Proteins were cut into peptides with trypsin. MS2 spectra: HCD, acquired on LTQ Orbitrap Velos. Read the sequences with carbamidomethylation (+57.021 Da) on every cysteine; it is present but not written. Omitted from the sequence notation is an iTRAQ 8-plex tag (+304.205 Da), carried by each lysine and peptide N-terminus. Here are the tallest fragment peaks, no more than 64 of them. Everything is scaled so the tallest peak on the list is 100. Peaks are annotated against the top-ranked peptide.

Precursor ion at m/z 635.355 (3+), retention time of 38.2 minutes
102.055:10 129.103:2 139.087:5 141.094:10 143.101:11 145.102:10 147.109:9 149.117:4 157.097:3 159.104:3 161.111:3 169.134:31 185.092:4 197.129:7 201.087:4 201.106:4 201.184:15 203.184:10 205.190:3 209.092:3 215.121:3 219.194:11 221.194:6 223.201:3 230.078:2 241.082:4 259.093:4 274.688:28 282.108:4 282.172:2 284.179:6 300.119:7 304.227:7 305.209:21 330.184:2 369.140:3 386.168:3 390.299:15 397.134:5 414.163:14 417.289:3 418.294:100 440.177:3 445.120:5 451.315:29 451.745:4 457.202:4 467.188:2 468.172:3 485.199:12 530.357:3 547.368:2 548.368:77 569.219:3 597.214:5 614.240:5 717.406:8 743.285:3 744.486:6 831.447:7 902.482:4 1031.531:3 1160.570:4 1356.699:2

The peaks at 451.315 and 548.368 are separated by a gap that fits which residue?
Gap 97.053: proline (P), residue mass 97.053.

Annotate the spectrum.
451.315 y1, 548.368 y2, 274.688 y2(2+), 744.486 y4, 418.294 b1, 717.406 b4, 831.447 b5, 902.482 b6, 1031.531 b7, 1160.570 b8, 1356.699 b10, 530.357 y2-18, 390.299 a1, 157.097 internal PS-28, 169.134 internal PV-28, 185.092 internal PS, 197.129 internal PV, 201.087 internal AE, 230.078 internal DN, 241.082 internal EE-18, 259.093 internal EE, 282.108 internal PSD-18, 300.119 internal PSD, 414.163 internal PSDN, 485.199 internal PSDNA, 614.240 internal PSDNAE, 102.055 immonium E, 305.209 cleaved tag

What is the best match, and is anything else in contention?
IPSDNAEEPVPK (confidence 99%)

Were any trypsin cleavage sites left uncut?
None present.